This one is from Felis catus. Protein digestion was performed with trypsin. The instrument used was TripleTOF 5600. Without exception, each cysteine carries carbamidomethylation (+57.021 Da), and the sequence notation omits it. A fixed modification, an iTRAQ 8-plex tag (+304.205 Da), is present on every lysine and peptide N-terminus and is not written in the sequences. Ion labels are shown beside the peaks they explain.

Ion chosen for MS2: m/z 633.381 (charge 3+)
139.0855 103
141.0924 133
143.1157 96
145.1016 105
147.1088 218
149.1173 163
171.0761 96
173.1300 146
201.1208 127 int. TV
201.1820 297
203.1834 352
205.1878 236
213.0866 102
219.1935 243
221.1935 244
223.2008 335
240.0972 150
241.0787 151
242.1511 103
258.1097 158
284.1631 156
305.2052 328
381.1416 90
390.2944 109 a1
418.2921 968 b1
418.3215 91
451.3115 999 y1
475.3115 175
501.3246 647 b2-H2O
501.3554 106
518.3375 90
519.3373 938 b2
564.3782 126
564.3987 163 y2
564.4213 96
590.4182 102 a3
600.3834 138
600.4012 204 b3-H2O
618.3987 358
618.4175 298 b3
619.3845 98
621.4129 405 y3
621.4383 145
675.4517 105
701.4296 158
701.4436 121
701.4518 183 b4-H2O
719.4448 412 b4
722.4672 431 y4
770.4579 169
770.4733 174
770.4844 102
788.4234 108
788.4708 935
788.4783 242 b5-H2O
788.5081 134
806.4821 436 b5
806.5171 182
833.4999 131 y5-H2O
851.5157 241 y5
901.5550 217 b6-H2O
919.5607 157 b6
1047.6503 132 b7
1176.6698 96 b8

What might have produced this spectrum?
1. LTVTSLQETGLK 99%

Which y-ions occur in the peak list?
y1, y2, y3, y4 and y5.

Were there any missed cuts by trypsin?
Zero missed sites.

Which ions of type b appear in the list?
b1, b2, b3, b4, b5, b6, b7 and b8.